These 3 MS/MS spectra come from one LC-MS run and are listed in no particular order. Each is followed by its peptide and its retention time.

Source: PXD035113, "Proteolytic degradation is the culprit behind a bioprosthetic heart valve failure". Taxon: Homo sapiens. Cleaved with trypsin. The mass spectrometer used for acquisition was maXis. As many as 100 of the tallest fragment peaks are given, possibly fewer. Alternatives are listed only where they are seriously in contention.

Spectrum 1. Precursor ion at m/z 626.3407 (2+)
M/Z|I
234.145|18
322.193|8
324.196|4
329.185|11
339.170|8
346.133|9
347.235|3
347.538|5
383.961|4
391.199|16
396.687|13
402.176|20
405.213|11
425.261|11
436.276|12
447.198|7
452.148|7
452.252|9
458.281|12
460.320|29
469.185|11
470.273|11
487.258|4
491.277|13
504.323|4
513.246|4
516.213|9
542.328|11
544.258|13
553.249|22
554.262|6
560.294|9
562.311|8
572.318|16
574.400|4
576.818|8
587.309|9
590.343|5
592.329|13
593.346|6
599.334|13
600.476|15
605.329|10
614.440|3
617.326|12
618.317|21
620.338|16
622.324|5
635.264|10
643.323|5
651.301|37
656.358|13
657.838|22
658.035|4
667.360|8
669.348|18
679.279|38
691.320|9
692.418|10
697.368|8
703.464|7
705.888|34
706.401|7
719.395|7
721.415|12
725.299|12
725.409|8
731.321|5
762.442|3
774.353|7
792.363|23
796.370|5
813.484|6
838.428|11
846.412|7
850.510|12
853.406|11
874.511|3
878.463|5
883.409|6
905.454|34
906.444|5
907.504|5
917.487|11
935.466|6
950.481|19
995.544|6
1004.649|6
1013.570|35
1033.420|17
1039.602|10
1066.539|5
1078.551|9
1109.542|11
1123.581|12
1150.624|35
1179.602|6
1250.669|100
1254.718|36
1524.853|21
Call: THYNYLILSK
Confidence in the match: firm
Annotation:
  234.145 y2
  347.235 y3
  460.320 y4
  850.510 y7
  1013.570 y8
  1150.624 y9
  402.176 b3
  516.213 b4
  679.279 b5
  792.363 b6
  396.687 b6^2+
  905.454 b7
  995.544 y8-H2O
  774.353 b6-H2O
  617.326 p-H2O^2+
  391.199 internal NYL
  554.262 internal YNYL
RT (min): 22.4

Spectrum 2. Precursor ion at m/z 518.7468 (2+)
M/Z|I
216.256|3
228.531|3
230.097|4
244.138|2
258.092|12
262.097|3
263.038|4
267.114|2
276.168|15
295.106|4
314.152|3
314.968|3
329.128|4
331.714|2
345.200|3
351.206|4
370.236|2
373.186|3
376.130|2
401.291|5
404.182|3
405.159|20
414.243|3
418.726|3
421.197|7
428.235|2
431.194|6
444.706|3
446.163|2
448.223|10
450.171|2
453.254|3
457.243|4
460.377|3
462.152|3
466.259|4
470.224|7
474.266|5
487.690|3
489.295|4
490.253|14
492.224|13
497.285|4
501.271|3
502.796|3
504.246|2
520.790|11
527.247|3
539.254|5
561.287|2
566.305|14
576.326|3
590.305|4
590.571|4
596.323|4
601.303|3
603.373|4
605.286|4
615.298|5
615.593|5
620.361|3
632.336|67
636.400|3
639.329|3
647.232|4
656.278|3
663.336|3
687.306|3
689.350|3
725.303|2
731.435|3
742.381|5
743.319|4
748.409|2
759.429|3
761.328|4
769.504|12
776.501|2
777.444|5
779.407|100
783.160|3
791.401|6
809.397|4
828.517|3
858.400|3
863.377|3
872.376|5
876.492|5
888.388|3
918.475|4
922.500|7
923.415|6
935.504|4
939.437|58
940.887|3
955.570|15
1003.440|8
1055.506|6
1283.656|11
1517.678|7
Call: PC[+57.0215]FLAGDTR
Confidence in the match: firm
Annotation:
  276.168 y2
  448.223 y4
  632.336 y6
  779.407 y7
  939.437 y8
  470.224 y8^2+
  258.092 b2
  405.159 b3
  761.328 b7
  373.186 y3-H2O
  431.194 y4-NH3
  743.319 b7-H2O
  230.097 a2
RT (min): 24.0

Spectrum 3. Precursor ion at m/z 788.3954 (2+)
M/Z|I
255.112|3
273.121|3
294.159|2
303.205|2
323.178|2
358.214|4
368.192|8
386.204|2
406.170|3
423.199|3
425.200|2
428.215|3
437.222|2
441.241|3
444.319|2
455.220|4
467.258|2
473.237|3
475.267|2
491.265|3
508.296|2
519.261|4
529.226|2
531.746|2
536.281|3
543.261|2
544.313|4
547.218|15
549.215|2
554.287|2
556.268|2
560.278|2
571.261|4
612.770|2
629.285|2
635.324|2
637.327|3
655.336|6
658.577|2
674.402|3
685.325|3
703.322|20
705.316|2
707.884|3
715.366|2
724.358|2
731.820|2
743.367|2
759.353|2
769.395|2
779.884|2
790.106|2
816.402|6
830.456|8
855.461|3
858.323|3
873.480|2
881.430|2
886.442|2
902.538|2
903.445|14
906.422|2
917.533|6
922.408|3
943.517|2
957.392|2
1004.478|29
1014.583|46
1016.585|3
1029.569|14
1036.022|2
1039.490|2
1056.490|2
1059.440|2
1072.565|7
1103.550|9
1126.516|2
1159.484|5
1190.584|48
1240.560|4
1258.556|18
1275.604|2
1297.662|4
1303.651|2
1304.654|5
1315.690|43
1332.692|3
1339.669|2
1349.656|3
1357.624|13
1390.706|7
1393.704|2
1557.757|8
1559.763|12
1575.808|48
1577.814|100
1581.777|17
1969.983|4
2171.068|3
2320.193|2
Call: GQSISVTSIRPC[+57.0215]AAE
Confidence in the match: firm
Annotation:
  547.218 y5
  703.322 y6
  816.402 y7
  903.445 y8
  1004.478 y9
  1103.550 y10
  1190.584 y11
  1303.651 y12
  1390.706 y13
  273.121 b3
  386.204 b4
  473.237 b5
  873.480 b9
  1029.569 b10
  255.112 b3-H2O
  368.192 b4-H2O
  455.220 b5-H2O
  554.287 b6-H2O
  655.336 b7-H2O
  743.367 b8-NH3
  855.461 b9-H2O
  635.324 b12-NH3^2+
  1339.669 b13-H2O
  779.884 p-NH3^2+
RT (min): 21.0